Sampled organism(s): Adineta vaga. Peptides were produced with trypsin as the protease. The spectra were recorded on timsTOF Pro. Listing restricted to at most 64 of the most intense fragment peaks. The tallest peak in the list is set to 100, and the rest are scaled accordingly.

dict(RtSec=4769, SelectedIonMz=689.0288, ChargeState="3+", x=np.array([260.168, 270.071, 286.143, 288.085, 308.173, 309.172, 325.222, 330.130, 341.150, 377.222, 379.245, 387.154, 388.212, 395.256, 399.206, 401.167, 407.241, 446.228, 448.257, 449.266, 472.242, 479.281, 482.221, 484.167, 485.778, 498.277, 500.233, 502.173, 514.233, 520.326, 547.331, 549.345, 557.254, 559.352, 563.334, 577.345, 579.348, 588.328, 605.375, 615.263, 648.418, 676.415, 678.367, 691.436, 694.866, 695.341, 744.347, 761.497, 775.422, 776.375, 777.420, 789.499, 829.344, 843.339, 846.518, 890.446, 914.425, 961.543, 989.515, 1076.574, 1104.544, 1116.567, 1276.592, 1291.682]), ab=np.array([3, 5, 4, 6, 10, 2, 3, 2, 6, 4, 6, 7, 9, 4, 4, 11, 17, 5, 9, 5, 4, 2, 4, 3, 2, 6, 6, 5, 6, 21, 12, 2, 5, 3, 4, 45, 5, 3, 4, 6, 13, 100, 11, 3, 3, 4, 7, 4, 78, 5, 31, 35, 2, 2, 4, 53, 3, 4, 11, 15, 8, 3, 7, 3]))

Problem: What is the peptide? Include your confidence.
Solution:
* VHAVIGVLGDDVDPMVAVMK, probability 99%

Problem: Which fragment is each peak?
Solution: 288.085 (GDD internal) | 308.173 (b3) | 330.130 (DDV internal) | 377.222 (y3) | 379.245 (a4) | 387.154 (GDDV internal) | 388.212 (y7^2) | 395.256 (b8^2) | 399.206 (PMVA internal) | 401.167 (LGDD internal) | 407.241 (b4) | 448.257 (y4) | 498.277 (PMVAV internal) | 520.326 (b5) | 547.331 (y5) | 577.345 (b6) | 588.328 (b12^2) | 648.418 (a7) | 676.415 (b7) | 678.367 (y6) | 695.341 (y13^2) | 775.422 (y7) | 789.499 (b8) | 846.518 (b9) | 890.446 (y8) | 961.543 (b10) | 989.515 (y9) | 1076.574 (b11) | 1104.544 (y10) | 1276.592 (y12)